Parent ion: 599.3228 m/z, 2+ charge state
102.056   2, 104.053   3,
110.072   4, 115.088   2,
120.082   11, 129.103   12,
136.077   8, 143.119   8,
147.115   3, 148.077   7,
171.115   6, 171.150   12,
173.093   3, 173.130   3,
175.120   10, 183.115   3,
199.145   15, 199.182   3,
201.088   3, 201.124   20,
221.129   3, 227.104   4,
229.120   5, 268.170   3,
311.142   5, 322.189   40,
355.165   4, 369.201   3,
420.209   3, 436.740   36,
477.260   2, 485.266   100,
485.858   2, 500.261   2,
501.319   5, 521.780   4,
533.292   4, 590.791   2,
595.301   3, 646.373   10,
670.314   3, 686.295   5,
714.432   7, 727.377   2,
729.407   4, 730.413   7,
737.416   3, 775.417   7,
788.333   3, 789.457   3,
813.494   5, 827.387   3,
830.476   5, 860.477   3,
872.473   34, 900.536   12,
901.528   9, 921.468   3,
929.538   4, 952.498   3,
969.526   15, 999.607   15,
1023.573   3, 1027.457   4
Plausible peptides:
- DIPPELINMR (99%)
Theoretical neutral mass: 1196.6223 Da
Precursor mass error: +7.3 ppm
Bond coverage: 7 of 9
Protein match: Phosphohydrolase (C3Y92_18185, A0A4P6I4X0)
Order not shown by the fragments: D1-I2, N8-M9
Marked peaks:
y8++: 485.266
y7++: 436.740
y7: 872.473
a2: 201.124
y8: 969.526
y5: 646.373
y1: 175.120
y6: 775.417
b2: 229.120
internal PE: 227.104
y4: 533.292
y3: 420.209
y8-NH3: 952.498
immonium M: 104.053
immonium E: 102.056

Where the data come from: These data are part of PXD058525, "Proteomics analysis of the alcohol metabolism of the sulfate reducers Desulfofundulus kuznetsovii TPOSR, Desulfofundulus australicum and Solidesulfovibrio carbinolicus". Sample details: material: cells; genotype: wild type; treatment: electron donor: methanol; dose: 20 mM; medium: sulfate basal medium with cobalt and vitamin B12; time: mid-exponential phase. The sample was digested using trypsin. The peptide ions were fragmented by HCD; the mass spectrometer was Orbitrap Exploris 480.